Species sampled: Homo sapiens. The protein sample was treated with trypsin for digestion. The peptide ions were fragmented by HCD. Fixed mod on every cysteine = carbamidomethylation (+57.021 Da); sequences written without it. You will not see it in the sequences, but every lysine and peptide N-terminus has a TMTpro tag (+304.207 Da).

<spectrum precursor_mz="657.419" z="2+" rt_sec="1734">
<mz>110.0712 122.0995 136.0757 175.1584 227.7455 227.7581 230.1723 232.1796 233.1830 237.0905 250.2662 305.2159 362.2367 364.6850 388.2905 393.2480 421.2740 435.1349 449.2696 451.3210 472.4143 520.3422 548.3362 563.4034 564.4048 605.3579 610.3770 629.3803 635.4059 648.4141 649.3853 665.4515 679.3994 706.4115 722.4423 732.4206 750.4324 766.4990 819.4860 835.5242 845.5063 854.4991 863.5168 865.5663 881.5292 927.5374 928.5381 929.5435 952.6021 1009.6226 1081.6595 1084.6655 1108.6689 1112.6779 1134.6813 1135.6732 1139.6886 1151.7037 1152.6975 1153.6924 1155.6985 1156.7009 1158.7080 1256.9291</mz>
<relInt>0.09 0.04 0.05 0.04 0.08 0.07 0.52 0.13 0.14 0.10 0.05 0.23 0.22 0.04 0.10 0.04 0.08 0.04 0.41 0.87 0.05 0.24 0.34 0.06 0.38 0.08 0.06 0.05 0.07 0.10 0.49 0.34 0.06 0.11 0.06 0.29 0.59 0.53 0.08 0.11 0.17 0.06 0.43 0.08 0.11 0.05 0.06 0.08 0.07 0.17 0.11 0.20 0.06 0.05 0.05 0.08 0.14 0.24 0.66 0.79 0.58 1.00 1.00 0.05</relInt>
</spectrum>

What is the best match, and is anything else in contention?
GSVTTLK (0.99)

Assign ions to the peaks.
- cleaved tag, 305.22
- b1, 362.24
- a2, 421.27
- b2, 449.27
- y1, 451.32
- a3, 520.34
- b3, 548.34
- y2, 564.40
- precursor-H2O++, 648.41
- b4, 649.39
- y3, 665.45
- a5, 722.44
- b5-H2O, 732.42
- b5, 750.43
- y4, 766.50
- a6, 835.52
- b6-H2O, 845.51
- b6, 863.52
- y5, 865.57
- y6, 952.60

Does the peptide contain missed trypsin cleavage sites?
None present.

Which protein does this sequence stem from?
Leucine-rich repeat-containing protein 27 (LRRC27, Q9C0I9), residues 134 to 140; number of other genes with the same peptide: 1.

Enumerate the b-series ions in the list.
b1, b2, b3, b4, b5 and b6.